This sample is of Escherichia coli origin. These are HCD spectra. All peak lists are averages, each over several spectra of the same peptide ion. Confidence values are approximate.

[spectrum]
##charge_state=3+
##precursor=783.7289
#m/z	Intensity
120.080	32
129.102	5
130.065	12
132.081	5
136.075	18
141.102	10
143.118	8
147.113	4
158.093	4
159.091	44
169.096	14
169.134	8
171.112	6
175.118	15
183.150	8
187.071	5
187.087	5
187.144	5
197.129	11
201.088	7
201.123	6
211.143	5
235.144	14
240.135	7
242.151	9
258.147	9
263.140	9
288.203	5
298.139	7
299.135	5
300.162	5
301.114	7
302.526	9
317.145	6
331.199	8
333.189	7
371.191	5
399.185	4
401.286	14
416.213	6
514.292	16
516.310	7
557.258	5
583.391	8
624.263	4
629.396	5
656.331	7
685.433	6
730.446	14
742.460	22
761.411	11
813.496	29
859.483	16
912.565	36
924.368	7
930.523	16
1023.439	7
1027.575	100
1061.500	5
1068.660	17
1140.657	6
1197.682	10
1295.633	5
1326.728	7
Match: STQVY[Nitro]GQDVWLPAETLDLIR
Certainty: almost certain
Molecular formula: C104H161N27O35 | Calculated mass: 2348.1648 Da | Intensity explained: 52% | Protein: Isocitrate dehydrogenase [NADP] (icd, P08200) | Position in protein: 74-93 | Species: Escherichia coli | Order not fixed by the main ion series: S1-Q3, G6-D8
Ions assigned:
| m/z | ion |
|---|---|
| 136.08 | imm Y |
| 141.10 | int. PA-28 |
| 158.09 | y1-17 |
| 159.09 | imm W |
| 169.10 | int. PA |
| 175.12 | y1 |
| 183.15 | int. LP-28 |
| 201.09 | int. AE |
| 211.14 | int. LP |
| 288.20 | y2 |
| 298.14 | int. PAE |
| 299.14 | b3-18 |
| 301.11 | int. GQD |
| 317.15 | b3 |
| 399.19 | b4-17 |
| 401.29 | y3 |
| 416.21 | b4 |
| 514.29 | y9^2 |
| 516.31 | y4 |
| 624.26 | b5 |
| 629.40 | y5 |
| 730.45 | y6 |
| 859.48 | y7 |
| 924.37 | b8 |
| 930.52 | y8 |
| 1023.44 | b9 |
| 1027.58 | y9 |
| 1140.66 | y10 |
| 1326.73 | y11 |